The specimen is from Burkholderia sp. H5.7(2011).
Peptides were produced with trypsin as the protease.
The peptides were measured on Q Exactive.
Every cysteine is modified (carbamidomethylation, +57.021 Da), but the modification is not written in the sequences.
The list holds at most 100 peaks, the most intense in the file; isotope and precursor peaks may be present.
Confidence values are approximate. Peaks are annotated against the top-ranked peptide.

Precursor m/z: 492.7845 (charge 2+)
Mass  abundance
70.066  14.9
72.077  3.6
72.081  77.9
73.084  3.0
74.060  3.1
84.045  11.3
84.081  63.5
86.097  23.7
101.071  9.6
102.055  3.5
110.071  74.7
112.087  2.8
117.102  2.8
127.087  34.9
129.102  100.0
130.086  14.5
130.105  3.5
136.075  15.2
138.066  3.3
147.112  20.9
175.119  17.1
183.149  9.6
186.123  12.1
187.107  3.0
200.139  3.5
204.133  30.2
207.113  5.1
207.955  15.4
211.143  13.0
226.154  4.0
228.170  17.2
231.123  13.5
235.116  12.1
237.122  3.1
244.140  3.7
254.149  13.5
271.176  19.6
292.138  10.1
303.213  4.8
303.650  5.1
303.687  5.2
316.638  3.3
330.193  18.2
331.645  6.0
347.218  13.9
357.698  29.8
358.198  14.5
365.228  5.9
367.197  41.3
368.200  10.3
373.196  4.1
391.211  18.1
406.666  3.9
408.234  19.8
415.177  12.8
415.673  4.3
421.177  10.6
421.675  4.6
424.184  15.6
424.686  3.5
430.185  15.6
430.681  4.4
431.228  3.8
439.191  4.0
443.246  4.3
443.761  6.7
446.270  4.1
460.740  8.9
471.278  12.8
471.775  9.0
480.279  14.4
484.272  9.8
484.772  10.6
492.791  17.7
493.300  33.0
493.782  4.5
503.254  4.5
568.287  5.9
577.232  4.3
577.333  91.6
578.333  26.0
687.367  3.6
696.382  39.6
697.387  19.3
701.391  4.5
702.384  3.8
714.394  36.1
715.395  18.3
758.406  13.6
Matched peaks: 147.112 = y1 +K, 204.133 = y2 +G, 367.197 = y3 +Y, 480.279 = y4 +I, 577.333 = y5 +P, 714.394 = y6 +H, 357.698 = y6++, 443.246 = y7++ +K[Carbamyl], 271.176 = b2 +VK[Carbamyl], 408.234 = b3 +H, 129.102 = y1-H2O, 130.086 = y1-NH3, 186.123 = y2-H2O, 187.107 = y2-NH3, 254.149 = b2-NH3, 391.211 = b3-NH3, 244.140 = b4-H2O++, 484.272 = precursor-NH3++, 183.149 = internal-PI-CO, 211.143 = internal-PI, 235.116 = internal-HP, 431.228 = internal-PIYG, 70.066 = Imm-P, 72.081 = Imm-V, 84.081 = Imm-K-NH3, 86.097 = Imm-L/I, 110.071 = Imm-H, 136.075 = Imm-Y, 73.084 = Imm-V isotope, 130.105 = y1-H2O isotope, 358.198 = y6++ isotope, 368.200 = y3 isotope, 484.772 = precursor-NH3++ isotope, 578.333 = y5 isotope, 715.395 = y6 isotope
Candidate: VK[Carbamyl]HPIYGK
Assignment confidence: 85%
Other contenders: another sequence or form (confidence 15%)
Modified residues: carbamylation on K2; Molecular formula: C46H73N13O11; Monoisotopic mass: 983.5553 Da; Precursor error: -0.8 ppm; Intensity explained: 63%; Bond coverage: 7 of 7; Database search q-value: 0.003; Protein: Small ribosomal subunit protein uS17 (rpsQ, A0A2S8IPS7); Position in protein: 34-41